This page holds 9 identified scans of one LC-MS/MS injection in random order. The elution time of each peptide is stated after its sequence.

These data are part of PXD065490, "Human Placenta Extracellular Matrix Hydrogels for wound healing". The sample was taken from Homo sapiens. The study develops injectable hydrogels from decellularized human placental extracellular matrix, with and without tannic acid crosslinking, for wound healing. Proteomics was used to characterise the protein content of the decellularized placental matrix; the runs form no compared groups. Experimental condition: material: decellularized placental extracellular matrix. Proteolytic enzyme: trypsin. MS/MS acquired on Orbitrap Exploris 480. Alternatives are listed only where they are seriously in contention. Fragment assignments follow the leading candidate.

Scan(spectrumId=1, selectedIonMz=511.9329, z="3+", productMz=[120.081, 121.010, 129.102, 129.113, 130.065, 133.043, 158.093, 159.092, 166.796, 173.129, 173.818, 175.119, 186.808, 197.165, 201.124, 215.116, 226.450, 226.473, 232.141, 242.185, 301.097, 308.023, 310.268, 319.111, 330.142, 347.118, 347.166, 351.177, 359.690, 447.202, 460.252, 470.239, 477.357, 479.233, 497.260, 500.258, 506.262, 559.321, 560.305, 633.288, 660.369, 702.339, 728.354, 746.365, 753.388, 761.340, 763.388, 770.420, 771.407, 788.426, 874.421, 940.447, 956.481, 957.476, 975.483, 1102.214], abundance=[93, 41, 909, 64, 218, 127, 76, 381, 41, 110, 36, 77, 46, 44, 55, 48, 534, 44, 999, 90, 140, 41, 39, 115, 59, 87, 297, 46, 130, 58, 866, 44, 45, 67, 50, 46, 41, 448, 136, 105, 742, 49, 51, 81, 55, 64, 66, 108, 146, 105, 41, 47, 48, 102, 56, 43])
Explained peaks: 175.119 is y1 +R | 232.141 is y2 +G | 347.166 is y3 +D | 460.252 is y4 +I | 559.321 is y5 +V | 660.369 is y6 +T | 788.426 is y7 +Q | 242.185 is b2 +IK | 746.365 is b6 | 874.421 is b7 +Q | 158.093 is y1-NH3 | 215.116 is y2-NH3 | 330.142 is y3-NH3 | 770.420 is y7-H2O | 771.407 is y7-NH3 | 702.339 is y12-NH3^2+ | 728.354 is b6-H2O | 479.233 is b8-H2O^2+ | 506.262 is precursor-NH3^3+ | 173.129 is int. TV-CO | 201.124 is int. TV | 347.118 is int. C[Carbamidomethyl]W | 447.202 is int. KGTC[Carbamidomethyl] | 129.113 is immonium R | 133.043 is immonium C(cam) | 159.092 is immonium W
Peptide call: IKGTC[Carbamidomethyl]WQTVIDGR (98%)
Elution time: 65.7 minutes

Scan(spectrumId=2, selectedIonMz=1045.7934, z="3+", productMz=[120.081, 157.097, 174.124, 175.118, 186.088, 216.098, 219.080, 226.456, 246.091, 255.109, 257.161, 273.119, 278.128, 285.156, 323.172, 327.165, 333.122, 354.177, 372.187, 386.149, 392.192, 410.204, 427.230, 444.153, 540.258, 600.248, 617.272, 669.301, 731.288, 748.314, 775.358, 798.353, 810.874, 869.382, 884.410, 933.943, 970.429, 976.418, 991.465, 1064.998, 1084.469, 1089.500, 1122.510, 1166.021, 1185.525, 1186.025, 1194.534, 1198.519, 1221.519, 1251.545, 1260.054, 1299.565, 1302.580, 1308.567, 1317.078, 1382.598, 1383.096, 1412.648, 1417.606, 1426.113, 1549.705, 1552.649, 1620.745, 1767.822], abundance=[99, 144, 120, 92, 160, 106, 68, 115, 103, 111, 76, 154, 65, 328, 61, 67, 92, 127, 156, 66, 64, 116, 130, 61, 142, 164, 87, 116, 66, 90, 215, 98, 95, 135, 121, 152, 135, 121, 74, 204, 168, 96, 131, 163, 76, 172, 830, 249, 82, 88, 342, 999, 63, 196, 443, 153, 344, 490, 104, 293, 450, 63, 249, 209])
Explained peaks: 175.118 is y1 +R | 278.128 is y2 +C | 540.258 is y4 +YV | 669.301 is y5 +E | 798.353 is y6 +E | 869.382 is y7 +A | 970.429 is y8 +T | 1084.469 is y9 +N | 1198.519 is y10 +N | 1299.565 is y11 +T | 1412.648 is y12 +I | 1549.705 is y13 +H | 775.358 is y13^2+ | 1620.745 is y14 +A | 810.874 is y14^2+ | 1767.822 is y15 +F | 884.410 is y15^2+ | 933.943 is y16^2+ +V | 991.465 is y17^2+ +D | 1064.998 is y18^2+ +F | 1122.510 is y19^2+ +D | 1166.021 is y20^2+ +S | 1194.534 is y21^2+ +G | 1260.054 is y22^2+ +M | 1317.078 is y23^2+ +N | 1382.598 is y24^2+ +M | 1426.113 is y25^2+ +S | 157.097 is b2 +VG | 285.156 is b3 +Q | 372.187 is b4 +S | 617.272 is b6 +MN | 748.314 is b7 +M | 1185.525 is y21-H2O^2+ | 1186.025 is y21-NH3^2+ | 1251.545 is y22-NH3^2+ | 1308.567 is y23-NH3^2+ | 1417.606 is y25-NH3^2+ | 354.177 is b4-H2O | 600.248 is b6-NH3 | 731.288 is b7-NH3 | 257.161 is a3 | 186.088 is int. GQ | 216.098 is int. QS | 219.080 is int. SM | 246.091 is int. MN | 255.109 is int. GQS-H2O | 273.119 is int. GQS | 333.122 is int. SMN | 120.081 is immonium F | 1383.096 is y24^2+ M+1
Peptide call: VGQSMNMGSDFDVFAHITNNTAEEYVCR (99%)
Elution time: 100.7 minutes

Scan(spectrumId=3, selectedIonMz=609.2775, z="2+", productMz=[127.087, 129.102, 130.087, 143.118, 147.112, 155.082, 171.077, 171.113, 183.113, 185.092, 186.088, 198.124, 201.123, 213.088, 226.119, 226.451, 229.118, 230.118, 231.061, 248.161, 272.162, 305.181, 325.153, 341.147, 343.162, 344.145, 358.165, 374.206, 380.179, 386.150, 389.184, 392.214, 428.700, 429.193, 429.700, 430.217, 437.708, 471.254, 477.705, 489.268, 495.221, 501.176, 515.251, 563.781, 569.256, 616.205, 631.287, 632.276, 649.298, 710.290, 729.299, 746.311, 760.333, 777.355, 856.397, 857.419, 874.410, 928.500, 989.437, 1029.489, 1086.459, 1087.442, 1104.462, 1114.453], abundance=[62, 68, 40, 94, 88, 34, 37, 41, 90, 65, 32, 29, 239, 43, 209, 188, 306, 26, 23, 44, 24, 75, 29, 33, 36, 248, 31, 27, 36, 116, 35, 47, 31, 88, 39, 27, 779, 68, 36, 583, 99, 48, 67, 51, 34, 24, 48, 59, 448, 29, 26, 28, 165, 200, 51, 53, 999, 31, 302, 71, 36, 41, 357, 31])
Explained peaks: 147.112 is y1 +K | 248.161 is y2 +T | 305.181 is y3 +G | 392.214 is y4 +S | 489.268 is y5 +P | 649.298 is y6 +C[Carbamidomethyl] | 325.153 is y6^2+ | 777.355 is y7 +Q | 389.184 is y7^2+ | 874.410 is y8 +P | 437.708 is y8^2+ | 989.437 is y9 +D | 495.221 is y9^2+ | 1104.462 is y10 +D | 229.118 is b2 +ID | 344.145 is b3 +D | 569.256 is b5 +PQ | 129.102 is y1-H2O | 130.087 is y1-NH3 | 374.206 is y4-H2O | 471.254 is y5-H2O | 631.287 is y6-H2O | 632.276 is y6-NH3 | 760.333 is y7-NH3 | 380.179 is y7-H2O^2+ | 856.397 is y8-H2O | 428.700 is y8-H2O^2+ | 429.193 is y8-NH3^2+ | 1086.459 is y10-H2O | 1087.442 is y10-NH3 | 201.123 is a2 | 185.092 is int. PS | 198.124 is int. PQ-CO | 213.088 is int. DP | 226.119 is int. PQ | 231.061 is int. DD | 341.147 is int. DPQ | 343.162 is int. PSGT | 386.150 is int. PQC[Carbamidomethyl] | 501.176 is int. DPQC[Carbamidomethyl]
Peptide call: IDDPQC[Carbamidomethyl]PSGTK (99%)
Elution time: 7.2 minutes

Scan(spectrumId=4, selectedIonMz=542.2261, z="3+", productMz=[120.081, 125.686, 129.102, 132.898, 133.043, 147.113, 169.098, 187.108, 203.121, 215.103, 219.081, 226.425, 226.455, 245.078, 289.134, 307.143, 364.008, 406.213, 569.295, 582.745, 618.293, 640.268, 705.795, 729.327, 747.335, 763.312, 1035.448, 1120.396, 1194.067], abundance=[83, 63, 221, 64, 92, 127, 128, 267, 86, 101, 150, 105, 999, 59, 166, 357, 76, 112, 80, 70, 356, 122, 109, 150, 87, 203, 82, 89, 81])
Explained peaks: 147.113 is y1 +K | 307.143 is y2 +C[Carbamidomethyl] | 406.213 is y3 +V | 618.293 is y5 +PD | 747.335 is y6 +E | 1035.448 is y8 +C[Carbamidomethyl]K | 640.268 is y10^2+ +DE | 705.795 is y11^2+ +M | 763.312 is y12^2+ +D | 215.103 is b2 +VD | 129.102 is y1-H2O | 289.134 is y2-H2O | 729.327 is y6-H2O | 187.108 is a2 | 245.078 is int. DE | 133.043 is immonium C(cam)
Peptide call: VDMDEC[Carbamidomethyl]KEPDVC[Carbamidomethyl]K (99%)
Elution time: 79.9 minutes

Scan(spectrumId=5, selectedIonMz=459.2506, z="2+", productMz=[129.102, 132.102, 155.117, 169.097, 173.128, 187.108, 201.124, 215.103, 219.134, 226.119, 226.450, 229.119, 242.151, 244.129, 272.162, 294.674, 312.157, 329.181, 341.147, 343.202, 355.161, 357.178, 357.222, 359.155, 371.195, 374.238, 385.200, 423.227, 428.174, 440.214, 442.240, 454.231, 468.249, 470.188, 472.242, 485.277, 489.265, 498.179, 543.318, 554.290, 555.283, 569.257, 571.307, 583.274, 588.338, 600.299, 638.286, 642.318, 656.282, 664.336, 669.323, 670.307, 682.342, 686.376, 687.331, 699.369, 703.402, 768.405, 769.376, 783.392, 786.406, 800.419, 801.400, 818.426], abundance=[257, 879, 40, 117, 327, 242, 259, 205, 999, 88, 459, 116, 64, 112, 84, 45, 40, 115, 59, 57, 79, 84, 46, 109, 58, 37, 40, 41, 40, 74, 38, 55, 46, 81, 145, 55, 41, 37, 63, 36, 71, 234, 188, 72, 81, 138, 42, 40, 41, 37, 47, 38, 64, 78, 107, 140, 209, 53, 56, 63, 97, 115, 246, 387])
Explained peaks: 132.102 is y1 +L | 219.134 is y2 +S | 703.402 is y6 | 818.426 is y7 +D | 215.103 is b2 +VD | 343.202 is b3 +K | 571.307 is b5 +DL | 699.369 is b6 +Q | 786.406 is b7 +S | 201.124 is y2-H2O | 329.181 is y3-H2O | 686.376 is y6-NH3 | 800.419 is y7-H2O | 801.400 is y7-NH3 | 440.214 is b4-H2O | 554.290 is b5-NH3 | 682.342 is b6-NH3 | 769.376 is b7-NH3 | 187.108 is a2 | 543.318 is a5 | 229.119 is int. DL | 242.151 is int. LQ | 244.129 is int. DK | 357.178 is int. DLQ | 359.155 is int. DKD | 472.242 is int. DKDL
Peptide call: VDKDLQSL (99%)
Elution time: 11.7 minutes

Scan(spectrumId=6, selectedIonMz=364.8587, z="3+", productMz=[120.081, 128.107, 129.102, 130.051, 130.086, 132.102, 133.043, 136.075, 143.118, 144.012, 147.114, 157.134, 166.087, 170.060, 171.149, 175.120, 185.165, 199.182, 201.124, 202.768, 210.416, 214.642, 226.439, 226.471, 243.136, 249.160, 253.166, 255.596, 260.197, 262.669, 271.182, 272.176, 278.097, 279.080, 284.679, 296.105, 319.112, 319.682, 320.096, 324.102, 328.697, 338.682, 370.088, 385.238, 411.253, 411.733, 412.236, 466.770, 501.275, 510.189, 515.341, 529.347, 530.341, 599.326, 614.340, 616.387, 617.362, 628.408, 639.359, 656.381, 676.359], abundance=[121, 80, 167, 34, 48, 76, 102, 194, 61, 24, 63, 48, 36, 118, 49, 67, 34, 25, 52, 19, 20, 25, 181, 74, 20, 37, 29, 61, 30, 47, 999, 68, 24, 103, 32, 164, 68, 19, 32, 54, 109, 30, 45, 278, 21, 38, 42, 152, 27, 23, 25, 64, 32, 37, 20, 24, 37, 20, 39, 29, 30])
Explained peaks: 175.120 is y1 +R | 272.176 is y2 +P | 214.642 is y3^2+ +R | 271.182 is y4^2+ +I | 656.381 is y5 +D | 328.697 is y5^2+ | 385.238 is y6^2+ +L | 466.770 is y7^2+ +Y | 324.102 is b2 +C[Carbamidomethyl]Y | 411.253 is y3-NH3 | 262.669 is y4-NH3^2+ | 639.359 is y5-NH3 | 133.043 is a1 | 296.105 is a2 | 136.075 is immonium Y
Peptide call: C[Carbamidomethyl]YLDIRPR (99%)
Elution time: 13.1 minutes

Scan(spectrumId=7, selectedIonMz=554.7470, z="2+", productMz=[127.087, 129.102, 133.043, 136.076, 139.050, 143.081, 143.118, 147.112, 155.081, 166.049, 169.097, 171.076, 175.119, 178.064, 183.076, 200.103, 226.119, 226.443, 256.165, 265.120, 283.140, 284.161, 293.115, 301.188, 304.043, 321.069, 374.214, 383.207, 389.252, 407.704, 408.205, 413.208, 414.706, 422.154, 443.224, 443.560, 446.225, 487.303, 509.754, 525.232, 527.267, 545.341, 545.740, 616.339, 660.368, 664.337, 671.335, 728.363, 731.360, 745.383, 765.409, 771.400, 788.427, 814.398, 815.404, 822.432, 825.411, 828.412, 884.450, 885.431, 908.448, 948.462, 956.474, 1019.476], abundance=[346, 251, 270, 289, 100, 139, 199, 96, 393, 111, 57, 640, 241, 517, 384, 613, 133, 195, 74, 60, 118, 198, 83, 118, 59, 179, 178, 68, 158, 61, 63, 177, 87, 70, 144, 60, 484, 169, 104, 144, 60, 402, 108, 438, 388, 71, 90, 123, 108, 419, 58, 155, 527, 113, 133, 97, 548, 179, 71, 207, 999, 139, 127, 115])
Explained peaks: 389.252 is y3 +TRL | 545.341 is y5 +GV | 660.368 is y6 +D | 788.427 is y7 +Q | 948.462 is y8 +C[Carbamidomethyl] | 321.069 is b2 +C[Carbamidomethyl]C[Carbamidomethyl] | 771.400 is y7-NH3 | 133.043 is a1 | 545.740 is precursor-H2O^2+
Peptide call: C[Carbamidomethyl]C[Carbamidomethyl]QDGVTRL (99%)
Elution time: 9.1 minutes

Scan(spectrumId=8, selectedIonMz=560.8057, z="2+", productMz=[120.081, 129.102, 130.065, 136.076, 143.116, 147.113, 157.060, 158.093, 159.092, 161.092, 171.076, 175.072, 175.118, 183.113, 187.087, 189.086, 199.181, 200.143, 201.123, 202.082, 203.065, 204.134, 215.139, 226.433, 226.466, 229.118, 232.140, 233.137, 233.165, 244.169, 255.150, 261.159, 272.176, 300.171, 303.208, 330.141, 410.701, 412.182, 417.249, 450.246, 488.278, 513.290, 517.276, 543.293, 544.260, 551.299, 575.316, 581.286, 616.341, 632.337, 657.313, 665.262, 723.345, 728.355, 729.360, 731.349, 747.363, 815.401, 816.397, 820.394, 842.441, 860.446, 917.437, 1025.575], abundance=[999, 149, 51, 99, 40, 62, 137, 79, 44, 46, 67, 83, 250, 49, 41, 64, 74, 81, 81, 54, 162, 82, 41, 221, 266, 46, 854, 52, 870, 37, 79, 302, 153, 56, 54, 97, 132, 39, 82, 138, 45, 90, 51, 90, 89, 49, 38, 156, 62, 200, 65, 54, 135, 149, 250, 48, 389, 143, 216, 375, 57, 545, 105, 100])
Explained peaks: 147.113 is y1 +K | 204.134 is y2 +G | 417.249 is y4 +NV | 488.278 is y5 +A | 575.316 is y6 +S | 632.337 is y7 +G | 747.363 is y8 +D | 860.446 is y9 +L | 261.159 is b2 +FL | 129.102 is y1-H2O | 729.360 is y8-H2O | 842.441 is y9-H2O | 233.165 is a2 | 201.123 is int. LD-CO | 229.118 is int. LD | 330.141 is int. GSAN | 120.081 is immonium F
Peptide call: FLLDGSANVGK (99%)
Elution time: 84.6 minutes

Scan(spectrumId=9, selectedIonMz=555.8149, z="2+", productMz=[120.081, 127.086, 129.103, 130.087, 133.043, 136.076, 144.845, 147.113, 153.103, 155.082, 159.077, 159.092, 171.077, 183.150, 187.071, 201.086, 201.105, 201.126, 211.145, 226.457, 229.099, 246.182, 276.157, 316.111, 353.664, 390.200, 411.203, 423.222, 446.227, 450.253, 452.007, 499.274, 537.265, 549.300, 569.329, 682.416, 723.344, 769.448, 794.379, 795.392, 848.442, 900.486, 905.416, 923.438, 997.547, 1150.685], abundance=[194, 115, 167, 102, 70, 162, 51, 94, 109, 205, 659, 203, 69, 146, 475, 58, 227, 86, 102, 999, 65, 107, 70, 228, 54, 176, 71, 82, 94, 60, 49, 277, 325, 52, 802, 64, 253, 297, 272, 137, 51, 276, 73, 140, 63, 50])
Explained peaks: 147.113 is y1 +K | 246.182 is y2 +V | 569.329 is y5 +PPE | 682.416 is y6 +I | 769.448 is y7 +S | 900.486 is y8 +M | 997.547 is y9 +P | 499.274 is y9^2+ | 211.145 is b2 +IP | 129.103 is y1-H2O | 130.087 is y1-NH3 | 411.203 is b4-H2O | 183.150 is a2 | 423.222 is int. PPEV
Peptide call: IPMSIPPEVK (99%)
Elution time: 29.7 minutes